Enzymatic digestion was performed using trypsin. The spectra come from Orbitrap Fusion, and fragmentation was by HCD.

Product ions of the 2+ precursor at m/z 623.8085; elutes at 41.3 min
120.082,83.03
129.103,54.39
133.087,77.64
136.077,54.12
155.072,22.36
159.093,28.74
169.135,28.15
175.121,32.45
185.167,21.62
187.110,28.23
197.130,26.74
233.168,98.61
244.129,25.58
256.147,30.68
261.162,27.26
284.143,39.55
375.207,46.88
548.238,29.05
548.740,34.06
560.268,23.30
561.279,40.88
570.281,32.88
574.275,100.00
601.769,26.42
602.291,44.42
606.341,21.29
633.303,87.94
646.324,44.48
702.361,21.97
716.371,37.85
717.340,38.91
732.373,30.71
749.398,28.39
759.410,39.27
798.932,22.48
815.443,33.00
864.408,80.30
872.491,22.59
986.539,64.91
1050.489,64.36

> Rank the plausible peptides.
VPWFDQQNGR (high, 99%)

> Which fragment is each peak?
{"imm F": 120.082, "imm W": 159.093, "a2": 169.135, "y1": 175.121, "b2": 197.130, "y9(2+)": 574.275, "y6": 717.340, "y7": 864.408, "y8": 1050.489}

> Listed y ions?
y1, y6, y7, y8 and y9.

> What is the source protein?
Histone H1.10 (H1-10, Q92522), residues 77 to 86.

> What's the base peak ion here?
The m/z 574.275 peak is y9(2+), meaning the last 9 residues (PWFDQQNGR), charge 2+.